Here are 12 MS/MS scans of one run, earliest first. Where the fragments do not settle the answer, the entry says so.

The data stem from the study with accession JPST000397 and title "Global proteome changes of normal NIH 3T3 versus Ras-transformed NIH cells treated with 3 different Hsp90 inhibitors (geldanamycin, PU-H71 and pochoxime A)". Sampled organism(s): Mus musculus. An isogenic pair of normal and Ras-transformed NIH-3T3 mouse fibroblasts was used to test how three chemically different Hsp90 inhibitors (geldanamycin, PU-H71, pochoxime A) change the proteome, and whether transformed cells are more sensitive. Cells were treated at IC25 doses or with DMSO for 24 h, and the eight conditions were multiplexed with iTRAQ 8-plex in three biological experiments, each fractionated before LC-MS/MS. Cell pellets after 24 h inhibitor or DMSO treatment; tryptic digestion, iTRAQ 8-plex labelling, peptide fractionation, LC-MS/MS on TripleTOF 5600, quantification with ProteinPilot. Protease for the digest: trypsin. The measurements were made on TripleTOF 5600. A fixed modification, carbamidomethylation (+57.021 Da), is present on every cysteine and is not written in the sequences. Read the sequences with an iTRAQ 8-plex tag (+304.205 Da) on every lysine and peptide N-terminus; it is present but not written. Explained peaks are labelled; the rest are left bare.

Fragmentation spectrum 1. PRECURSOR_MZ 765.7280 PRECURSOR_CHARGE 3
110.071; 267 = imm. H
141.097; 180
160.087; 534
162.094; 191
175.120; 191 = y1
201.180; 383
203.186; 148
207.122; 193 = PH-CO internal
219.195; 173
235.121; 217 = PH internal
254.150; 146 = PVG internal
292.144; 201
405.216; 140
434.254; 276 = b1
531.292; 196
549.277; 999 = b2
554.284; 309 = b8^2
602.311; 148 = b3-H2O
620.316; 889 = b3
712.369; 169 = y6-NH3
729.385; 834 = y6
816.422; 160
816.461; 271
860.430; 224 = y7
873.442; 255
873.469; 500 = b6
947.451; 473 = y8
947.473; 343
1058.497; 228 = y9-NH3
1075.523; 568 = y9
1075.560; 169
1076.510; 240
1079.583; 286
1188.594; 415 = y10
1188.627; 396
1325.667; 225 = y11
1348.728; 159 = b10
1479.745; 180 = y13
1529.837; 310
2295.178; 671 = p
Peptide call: EDAPVGPHLQSMPSEQIR (secure)
Theoretical neutral mass: 2294.1632 Da | Intensity explained: 64% | Species: Mus musculus | Residues whose order the peaks leave open: P4-V5, P13-I17

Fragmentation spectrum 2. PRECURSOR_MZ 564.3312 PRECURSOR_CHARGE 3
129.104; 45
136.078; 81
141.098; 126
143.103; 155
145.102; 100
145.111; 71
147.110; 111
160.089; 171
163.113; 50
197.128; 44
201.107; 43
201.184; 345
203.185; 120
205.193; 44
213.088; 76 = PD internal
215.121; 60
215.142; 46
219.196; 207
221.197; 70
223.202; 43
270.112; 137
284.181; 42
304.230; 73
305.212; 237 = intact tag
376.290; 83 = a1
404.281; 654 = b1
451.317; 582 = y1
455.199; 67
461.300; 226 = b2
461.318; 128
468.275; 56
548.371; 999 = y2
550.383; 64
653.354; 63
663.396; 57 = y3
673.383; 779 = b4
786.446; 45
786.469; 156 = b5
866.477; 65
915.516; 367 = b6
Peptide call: VGPDLELDPK (secure)
Theoretical neutral mass: 1689.9763 Da | Intensity explained: 61% | Species: Mus musculus | Residues whose order the peaks leave open: P3-D4

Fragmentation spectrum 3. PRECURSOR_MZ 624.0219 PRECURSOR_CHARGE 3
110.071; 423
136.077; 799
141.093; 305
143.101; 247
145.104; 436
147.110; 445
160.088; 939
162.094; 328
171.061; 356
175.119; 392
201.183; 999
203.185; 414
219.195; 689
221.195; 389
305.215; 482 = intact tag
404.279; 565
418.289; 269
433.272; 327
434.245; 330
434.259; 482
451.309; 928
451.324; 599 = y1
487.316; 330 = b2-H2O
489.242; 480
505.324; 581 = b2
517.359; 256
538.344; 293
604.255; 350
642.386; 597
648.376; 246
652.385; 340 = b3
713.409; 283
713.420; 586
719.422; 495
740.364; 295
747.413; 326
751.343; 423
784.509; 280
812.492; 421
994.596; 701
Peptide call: SLFPENLQADK (uncertain)

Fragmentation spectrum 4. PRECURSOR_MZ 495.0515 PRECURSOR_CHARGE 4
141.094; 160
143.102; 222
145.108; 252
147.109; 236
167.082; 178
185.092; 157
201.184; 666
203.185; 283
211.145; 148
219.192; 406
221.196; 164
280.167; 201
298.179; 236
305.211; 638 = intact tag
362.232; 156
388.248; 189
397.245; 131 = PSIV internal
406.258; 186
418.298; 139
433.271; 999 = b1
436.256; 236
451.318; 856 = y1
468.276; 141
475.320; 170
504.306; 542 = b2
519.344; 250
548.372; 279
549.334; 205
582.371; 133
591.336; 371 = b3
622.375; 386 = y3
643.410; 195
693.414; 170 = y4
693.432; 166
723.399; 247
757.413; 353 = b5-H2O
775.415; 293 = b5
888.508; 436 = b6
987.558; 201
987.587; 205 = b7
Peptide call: QASPSIVIALAGNK (secure)
Theoretical neutral mass: 1976.1880 Da | Intensity explained: 46% | Species: Mus musculus | Residues whose order the peaks leave open: P4-S5, I8-L10, G12-N13

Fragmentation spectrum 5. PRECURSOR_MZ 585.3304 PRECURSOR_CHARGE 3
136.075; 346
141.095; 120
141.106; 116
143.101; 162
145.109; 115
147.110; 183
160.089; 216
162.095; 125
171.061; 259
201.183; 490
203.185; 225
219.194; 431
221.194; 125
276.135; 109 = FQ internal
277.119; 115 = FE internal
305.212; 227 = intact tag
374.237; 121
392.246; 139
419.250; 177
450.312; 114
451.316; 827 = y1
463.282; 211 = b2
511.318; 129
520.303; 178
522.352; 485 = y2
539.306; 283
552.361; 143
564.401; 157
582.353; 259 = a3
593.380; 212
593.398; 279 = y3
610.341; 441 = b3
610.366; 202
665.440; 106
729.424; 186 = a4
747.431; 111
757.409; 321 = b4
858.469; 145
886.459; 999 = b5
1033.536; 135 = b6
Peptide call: TGFFEFQAAK (secure)
Theoretical neutral mass: 1752.9660 Da | Intensity explained: 47% | Species: Mus musculus | Residues whose order the peaks leave open: T1-G2

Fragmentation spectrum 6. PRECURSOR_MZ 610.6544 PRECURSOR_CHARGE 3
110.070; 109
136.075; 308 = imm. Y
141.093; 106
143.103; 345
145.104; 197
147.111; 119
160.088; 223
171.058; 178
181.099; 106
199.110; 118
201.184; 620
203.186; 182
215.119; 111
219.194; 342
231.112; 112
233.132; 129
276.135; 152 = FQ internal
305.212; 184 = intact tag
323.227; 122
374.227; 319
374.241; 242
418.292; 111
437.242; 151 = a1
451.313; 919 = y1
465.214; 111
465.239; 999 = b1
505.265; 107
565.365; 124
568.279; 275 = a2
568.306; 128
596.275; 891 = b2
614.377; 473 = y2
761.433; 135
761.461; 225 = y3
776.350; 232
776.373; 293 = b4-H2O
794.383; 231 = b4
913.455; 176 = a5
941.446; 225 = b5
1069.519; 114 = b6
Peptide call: CMPTFQFYK (secure)
Theoretical neutral mass: 1828.9466 Da | Intensity explained: 55% | Species: Mus musculus | Residues whose order the peaks leave open: P3-T4

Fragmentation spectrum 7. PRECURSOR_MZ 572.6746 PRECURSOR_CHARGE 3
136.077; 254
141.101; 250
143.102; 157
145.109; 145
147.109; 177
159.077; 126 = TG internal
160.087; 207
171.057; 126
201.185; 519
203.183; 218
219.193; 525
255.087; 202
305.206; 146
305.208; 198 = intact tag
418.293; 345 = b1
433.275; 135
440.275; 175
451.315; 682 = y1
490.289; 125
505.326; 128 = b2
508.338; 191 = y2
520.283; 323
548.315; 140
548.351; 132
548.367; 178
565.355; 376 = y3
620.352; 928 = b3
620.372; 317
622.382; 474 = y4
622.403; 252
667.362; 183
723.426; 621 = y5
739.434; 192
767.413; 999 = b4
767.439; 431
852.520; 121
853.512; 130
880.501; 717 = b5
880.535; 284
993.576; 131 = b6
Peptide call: LSDFLITGGGK (secure)
Theoretical neutral mass: 1715.0079 Da | Intensity explained: 49% | Species: Mus musculus | Residues whose order the peaks leave open: none

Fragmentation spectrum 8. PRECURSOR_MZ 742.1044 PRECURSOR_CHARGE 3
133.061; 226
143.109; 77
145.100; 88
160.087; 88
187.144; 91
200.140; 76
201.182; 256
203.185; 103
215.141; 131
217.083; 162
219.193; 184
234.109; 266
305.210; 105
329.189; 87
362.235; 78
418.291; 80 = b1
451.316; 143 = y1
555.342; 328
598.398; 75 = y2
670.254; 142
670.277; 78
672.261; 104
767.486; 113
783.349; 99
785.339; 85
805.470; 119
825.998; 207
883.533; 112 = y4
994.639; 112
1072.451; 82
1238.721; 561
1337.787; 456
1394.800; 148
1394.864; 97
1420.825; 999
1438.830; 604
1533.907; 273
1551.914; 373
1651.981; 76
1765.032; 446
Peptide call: INLPESRVQVWFK (probable)
Theoretical neutral mass: 2223.2989 Da | Intensity explained: 5% | Residues whose order the peaks leave open: N2-Q9, V10-W11

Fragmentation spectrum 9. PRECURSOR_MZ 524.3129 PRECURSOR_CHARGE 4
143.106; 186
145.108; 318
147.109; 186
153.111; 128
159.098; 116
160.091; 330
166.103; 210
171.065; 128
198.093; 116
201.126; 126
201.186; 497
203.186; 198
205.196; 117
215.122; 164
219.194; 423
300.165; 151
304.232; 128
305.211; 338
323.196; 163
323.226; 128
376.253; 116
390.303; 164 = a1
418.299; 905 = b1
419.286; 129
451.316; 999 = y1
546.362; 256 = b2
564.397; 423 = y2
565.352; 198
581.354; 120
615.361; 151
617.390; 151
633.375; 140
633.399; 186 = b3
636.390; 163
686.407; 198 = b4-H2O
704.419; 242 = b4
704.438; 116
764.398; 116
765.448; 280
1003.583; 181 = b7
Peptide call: IQSALADIAQSQLK (secure)
Theoretical neutral mass: 2093.2306 Da | Intensity explained: 38% | Species: Mus musculus | Residues whose order the peaks leave open: L5-D7, I8-Q12

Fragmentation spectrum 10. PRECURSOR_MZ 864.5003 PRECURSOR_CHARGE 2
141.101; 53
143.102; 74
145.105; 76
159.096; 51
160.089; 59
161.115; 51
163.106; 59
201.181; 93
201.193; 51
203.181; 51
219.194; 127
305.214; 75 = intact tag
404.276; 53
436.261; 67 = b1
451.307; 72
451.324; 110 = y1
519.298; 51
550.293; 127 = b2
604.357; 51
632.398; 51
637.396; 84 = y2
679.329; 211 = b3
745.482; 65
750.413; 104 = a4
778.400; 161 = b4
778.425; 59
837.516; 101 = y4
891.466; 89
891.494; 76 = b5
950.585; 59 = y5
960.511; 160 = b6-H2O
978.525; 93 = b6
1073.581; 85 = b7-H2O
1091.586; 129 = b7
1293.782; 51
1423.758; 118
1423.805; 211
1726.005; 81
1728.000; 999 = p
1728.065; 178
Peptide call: MNEVISLWK (secure)
Theoretical neutral mass: 1726.9901 Da | Intensity explained: 59% | Species: Mus musculus | Residues whose order the peaks leave open: none

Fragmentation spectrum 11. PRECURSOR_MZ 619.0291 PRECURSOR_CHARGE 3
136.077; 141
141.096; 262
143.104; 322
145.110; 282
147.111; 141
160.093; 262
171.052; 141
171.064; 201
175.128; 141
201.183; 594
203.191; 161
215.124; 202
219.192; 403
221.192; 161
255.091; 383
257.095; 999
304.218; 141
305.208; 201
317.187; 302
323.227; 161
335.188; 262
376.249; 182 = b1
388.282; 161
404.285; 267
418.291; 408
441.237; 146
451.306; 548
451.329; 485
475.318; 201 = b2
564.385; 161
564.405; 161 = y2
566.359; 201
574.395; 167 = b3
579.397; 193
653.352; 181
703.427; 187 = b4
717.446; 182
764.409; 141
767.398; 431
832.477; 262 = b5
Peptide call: AVVEEMQSLLK (probable)
Theoretical neutral mass: 1854.0746 Da | Intensity explained: 11% | Species: Mus musculus | Residues whose order the peaks leave open: M6-L9, L10-K11

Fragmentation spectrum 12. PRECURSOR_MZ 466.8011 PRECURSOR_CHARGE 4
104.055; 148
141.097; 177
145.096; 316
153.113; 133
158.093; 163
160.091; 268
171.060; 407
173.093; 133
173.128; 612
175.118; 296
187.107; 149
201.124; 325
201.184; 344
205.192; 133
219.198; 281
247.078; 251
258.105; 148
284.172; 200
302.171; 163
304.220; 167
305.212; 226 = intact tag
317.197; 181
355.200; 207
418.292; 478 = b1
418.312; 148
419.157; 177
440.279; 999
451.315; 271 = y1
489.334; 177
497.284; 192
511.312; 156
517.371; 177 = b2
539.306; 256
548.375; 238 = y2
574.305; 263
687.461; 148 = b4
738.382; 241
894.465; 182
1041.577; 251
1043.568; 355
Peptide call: IVIGLFGNVVPK (probable)
Theoretical neutral mass: 1863.1807 Da | Intensity explained: 15% | Species: Mus musculus | Residues whose order the peaks leave open: I3-G4, L5-V10